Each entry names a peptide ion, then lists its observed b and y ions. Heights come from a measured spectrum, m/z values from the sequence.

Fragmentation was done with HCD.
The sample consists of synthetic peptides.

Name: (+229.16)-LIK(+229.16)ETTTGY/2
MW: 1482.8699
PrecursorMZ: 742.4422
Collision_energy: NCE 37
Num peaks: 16
182.081 15 y1
239.103 10 y2
340.150 8 y3
343.254 100 b1
456.338 65 b2
471.823 71 b4^2
522.347 64 b5^2
572.871 57 b6^2
623.395 42 b7^2
651.905 28 b8^2
813.596 6 b3
942.639 15 b4
1028.546 45 y7
1043.687 13 b5
1141.630 42 y8
1144.734 7 b6

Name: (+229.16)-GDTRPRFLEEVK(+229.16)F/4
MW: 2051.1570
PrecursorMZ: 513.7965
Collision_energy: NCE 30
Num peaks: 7
166.086 1 y1
402.219 43 b2
477.591 1 b10^3
523.344 3 y2
550.989 100 y11^3
629.700 1 b12^3
697.406 2 y9^2

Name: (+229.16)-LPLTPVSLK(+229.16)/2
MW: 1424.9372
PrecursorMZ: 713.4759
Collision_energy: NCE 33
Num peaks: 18
343.254 100 b1
376.276 12 y1
386.760 3 y5^2
437.284 3 y6^2
440.307 2 b2
489.360 5 y2
542.352 7 y8^2
553.391 6 b3
576.392 10 y3
654.439 15 b4
675.460 1 y4
772.513 30 y5
850.560 2 b6
873.561 6 y6
937.592 1 b7
986.645 2 y7
1050.676 1 b8
1083.698 43 y8

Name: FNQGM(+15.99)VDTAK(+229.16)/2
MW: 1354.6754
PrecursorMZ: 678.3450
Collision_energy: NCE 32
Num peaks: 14
262.119 23 b2
376.276 34 y1
390.177 10 b3
447.199 7 b4
447.313 37 y2
455.249 4 y6^2
547.789 7 y8^2
548.361 61 y3
594.234 6 b5
663.387 100 y4
762.456 60 y5
909.491 13 y6
966.513 36 y7
1094.571 5 y8

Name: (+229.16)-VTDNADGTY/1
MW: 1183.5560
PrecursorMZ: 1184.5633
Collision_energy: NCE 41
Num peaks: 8
182.081 3 y1
329.239 65 b1
430.286 22 b2
545.313 100 b3
659.356 30 b4
730.393 7 b5
845.420 14 b6
902.442 3 b7

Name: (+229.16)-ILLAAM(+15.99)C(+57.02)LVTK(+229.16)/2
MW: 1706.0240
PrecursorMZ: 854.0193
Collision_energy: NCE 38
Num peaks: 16
343.254 100 b1
376.276 45 y1
456.338 86 b2
477.323 55 y2
569.422 51 b3
576.392 21 y3
640.460 36 b4
689.476 11 y4
711.497 23 b5
849.507 10 y5
858.532 2 b6
996.542 1 y6
1018.563 2 b7
1131.647 1 b8
1138.616 2 y8
1230.715 1 b9